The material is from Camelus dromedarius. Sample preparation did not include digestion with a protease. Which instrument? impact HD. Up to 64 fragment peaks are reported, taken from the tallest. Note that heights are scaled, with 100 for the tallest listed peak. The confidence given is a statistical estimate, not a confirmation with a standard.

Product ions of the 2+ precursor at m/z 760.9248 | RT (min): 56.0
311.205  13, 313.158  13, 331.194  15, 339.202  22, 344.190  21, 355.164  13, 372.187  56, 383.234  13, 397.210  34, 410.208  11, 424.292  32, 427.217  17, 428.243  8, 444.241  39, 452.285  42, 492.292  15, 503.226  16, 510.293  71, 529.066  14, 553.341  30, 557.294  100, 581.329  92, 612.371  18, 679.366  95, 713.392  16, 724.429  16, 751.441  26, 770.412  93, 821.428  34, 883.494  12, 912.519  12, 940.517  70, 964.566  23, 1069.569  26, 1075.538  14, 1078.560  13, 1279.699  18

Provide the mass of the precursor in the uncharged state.
That works out to 1519.835 Da: (m/z − 1.00728) × 2.

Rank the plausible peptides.
  GLAPLEGIGRPEQAL, near certain

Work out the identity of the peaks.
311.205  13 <a_4>, 313.158  13 <n/a>, 331.194  15 <y_3>, 339.202  22 <b_4>, 344.190  21 <n/a>, 355.164  13 <n/a>, 372.187  56 <n/a>, 383.234  13 <n/a>, 397.210  34 <internal PLEG>, 410.208  11 <n/a>, 424.292  32 <a_5>, 427.217  17 <n/a>, 428.243  8 <n/a>, 444.241  39 <n/a>, 452.285  42 <b_5>, 492.292  15 <n/a>, 503.226  16 <n/a>, 510.293  71 <internal PLEGI>, 529.066  14 <n/a>, 553.341  30 <n/a>, 557.294  100 <y_5>, 581.329  92 <b_6>, 612.371  18 <n/a>, 679.366  95 <n/a>, 713.392  16 <y_6>, 724.429  16 <n/a>, 751.441  26 <b_8>, 770.412  93 <y_7>, 821.428  34 <n/a>, 883.494  12 <y_8>, 912.519  12 <n/a>, 940.517  70 <y_9>, 964.566  23 <b_10>, 1069.569  26 <y_10>, 1075.538  14 <n/a>, 1078.560  13 <n/a>, 1279.699  18 <y_12>

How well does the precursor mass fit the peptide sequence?
m/z calculated: 760.9252. Resulting error: -0.5 ppm.

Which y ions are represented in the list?
y3, y5, y6, y7, y8, y9, y10 and y12.

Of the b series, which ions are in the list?
b4, b5, b6, b8 and b10.